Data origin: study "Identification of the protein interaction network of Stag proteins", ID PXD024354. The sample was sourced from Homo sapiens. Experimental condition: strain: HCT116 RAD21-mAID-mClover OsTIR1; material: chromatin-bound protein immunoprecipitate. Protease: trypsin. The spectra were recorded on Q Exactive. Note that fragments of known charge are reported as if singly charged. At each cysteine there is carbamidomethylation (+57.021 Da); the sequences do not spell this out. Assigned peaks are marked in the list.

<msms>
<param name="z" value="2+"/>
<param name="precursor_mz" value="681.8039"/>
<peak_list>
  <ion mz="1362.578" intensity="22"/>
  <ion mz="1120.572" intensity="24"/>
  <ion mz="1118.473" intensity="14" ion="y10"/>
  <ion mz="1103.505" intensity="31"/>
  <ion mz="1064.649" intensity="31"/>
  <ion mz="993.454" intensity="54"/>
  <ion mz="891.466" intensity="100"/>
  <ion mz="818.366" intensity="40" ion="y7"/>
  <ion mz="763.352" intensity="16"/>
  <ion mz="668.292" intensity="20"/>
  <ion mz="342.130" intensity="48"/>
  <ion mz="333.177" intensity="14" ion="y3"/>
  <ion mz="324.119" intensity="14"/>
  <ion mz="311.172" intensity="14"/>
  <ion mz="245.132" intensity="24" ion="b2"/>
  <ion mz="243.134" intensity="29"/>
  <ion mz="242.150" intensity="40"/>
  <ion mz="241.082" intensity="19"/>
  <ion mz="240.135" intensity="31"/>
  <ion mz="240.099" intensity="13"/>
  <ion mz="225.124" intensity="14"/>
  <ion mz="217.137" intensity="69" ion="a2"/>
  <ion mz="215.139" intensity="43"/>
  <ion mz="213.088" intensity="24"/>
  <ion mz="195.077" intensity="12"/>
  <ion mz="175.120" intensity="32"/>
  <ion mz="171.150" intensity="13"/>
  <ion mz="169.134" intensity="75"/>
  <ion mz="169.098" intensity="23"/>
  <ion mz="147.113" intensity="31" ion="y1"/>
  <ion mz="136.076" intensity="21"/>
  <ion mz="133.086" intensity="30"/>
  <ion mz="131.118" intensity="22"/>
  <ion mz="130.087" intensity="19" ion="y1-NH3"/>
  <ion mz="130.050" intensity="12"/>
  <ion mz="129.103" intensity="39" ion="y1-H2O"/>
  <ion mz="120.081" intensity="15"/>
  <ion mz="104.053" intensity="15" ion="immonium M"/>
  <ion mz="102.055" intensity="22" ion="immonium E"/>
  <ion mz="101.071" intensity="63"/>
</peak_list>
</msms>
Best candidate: IMADNPSWDGEK
ID confidence: 0.90
Molecular formula: C58H87N15O21S; Error: +0.8 ppm; Intensity explained: 24%; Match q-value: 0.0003